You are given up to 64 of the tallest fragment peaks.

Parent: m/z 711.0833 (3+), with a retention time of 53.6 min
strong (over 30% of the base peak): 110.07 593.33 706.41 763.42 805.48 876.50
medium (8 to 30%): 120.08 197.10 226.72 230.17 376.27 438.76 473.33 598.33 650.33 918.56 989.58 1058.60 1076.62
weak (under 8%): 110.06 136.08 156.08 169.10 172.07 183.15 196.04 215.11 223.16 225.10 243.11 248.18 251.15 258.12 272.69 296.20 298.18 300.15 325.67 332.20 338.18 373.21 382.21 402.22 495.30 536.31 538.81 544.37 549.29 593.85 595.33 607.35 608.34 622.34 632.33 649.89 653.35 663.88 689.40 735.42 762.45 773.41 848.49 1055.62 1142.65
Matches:
* (+229.16)-GDFTILLSHIVLGC(+57.02)K(+229.16) (99%)
Modifications: a TMT 6/10/11-plex tag on the N-terminus, carbamidomethylation on C14 and a TMT 6/10/11-plex tag on K15
Share of listed intensity explained: 80%
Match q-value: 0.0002
Observed mass: 2130.228 Da
Residues the ladder does not order: G1-D2
Fragment ions: 110.07: immonium H, 120.08: immonium F, 197.10: internal SH-CO, 223.16: internal HI-CO, 225.10: internal SH, 230.17: tag ion, 251.15: internal HI, 338.18: internal LSH, 376.27: y1, 402.22: b2, 536.31: y2, 549.29: b3, 593.33: y3, 598.33: b9-H2O++, 607.35: b9++, 622.34: a4, 632.33: b4-H2O, 650.33: b4, 663.88: b10++, 706.41: y4, 735.42: a5, 763.42: b5, 805.48: y5, 876.50: b6, 918.56: y6, 989.58: b7, 1055.62: y7, 1058.60: b8-H2O, 1076.62: b8, 1142.65: y8

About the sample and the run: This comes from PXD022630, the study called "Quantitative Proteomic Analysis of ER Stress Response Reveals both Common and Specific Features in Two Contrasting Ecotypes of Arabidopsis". Sample origin: Arabidopsis thaliana. Conditions of this sample: material: whole seedlings. Protease for the digest: trypsin. Instrument: Q Exactive (fragmentation by HCD).